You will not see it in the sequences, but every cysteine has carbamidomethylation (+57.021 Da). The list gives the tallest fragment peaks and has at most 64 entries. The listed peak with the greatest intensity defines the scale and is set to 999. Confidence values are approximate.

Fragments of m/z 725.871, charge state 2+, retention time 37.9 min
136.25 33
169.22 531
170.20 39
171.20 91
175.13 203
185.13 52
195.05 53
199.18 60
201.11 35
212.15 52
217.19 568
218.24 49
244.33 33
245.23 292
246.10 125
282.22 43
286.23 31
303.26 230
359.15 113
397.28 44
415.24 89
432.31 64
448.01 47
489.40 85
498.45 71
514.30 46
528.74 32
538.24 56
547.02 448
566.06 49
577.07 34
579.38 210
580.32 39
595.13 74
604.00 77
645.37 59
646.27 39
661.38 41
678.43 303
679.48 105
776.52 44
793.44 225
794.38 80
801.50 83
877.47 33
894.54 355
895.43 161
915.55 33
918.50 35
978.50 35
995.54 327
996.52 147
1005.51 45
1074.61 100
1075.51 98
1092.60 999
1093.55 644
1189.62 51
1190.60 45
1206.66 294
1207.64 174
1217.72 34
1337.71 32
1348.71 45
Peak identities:
y1 175.13
a2 217.19
b2 245.23
y2-NH3 286.23
y2 303.26
b3 359.15
y6++ 397.28
y3-NH3 415.24
y3 432.31
y7++ 448.01
y8-H2O++ 489.40
y8++ 498.45
y9++ 547.02
y4 579.38
y4 iso1 580.32
y10++ 604.00
y5-NH3 661.38
y5 678.43
y5 iso1 679.48
y6-NH3 776.52
y6 793.44
y6 iso1 794.38
y7-NH3 877.47
y7 894.54
y7 iso1 895.43
y8-NH3 978.50
y8 995.54
y8 iso1 996.52
y9-H2O 1074.61
y9 1092.60
y9 iso1 1093.55
y10-NH3 1189.62
y10-NH3 iso1 1190.60
y10 1206.66
y10 iso1 1207.64
y11 1337.71
Best match: LMNPTTDVFEKR (0.99)
Formula: C63H103N17O20S
Calculated monoisotopic mass: 1449.7286 Da
Bonds covered: 11 of 11
Observed mass: 1449.727 Da

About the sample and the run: The proteins had been digested by trypsin. Instrument: Orbitrap Fusion; fragmentation: HCD. Expect fragment mass errors of up to 0.5 m/z.